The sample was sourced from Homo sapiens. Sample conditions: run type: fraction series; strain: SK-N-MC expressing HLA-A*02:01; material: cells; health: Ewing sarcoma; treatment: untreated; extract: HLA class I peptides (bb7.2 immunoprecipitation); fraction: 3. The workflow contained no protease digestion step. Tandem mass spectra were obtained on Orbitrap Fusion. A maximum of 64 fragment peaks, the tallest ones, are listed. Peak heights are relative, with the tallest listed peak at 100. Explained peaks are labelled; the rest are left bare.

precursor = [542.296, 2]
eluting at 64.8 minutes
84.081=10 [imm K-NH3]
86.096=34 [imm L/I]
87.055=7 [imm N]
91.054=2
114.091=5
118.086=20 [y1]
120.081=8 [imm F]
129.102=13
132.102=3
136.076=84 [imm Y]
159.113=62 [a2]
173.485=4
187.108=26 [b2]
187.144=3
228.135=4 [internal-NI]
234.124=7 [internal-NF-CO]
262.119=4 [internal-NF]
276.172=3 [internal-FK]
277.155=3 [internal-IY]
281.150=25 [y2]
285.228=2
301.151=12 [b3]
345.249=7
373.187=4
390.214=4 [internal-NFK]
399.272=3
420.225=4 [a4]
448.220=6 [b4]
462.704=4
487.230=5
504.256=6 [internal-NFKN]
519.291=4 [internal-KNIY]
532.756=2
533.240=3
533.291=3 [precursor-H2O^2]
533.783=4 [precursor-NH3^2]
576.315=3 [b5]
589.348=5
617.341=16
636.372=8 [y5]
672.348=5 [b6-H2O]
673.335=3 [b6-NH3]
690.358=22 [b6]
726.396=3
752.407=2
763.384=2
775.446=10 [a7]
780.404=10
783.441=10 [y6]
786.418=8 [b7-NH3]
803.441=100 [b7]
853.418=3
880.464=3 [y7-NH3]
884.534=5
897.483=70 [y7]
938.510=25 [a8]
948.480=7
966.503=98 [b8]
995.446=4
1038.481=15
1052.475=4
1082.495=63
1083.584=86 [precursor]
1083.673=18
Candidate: SVNFKNIYV
Reliability: very high, 99%
PTMs: none | Calculated mass: 1082.5760 Da | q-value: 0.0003 | From protein: X-ray repair cross-complementing protein 6 (XRCC6, P12956) | Taxon: Homo sapiens | Order not fixed by the main ion series: S1-V2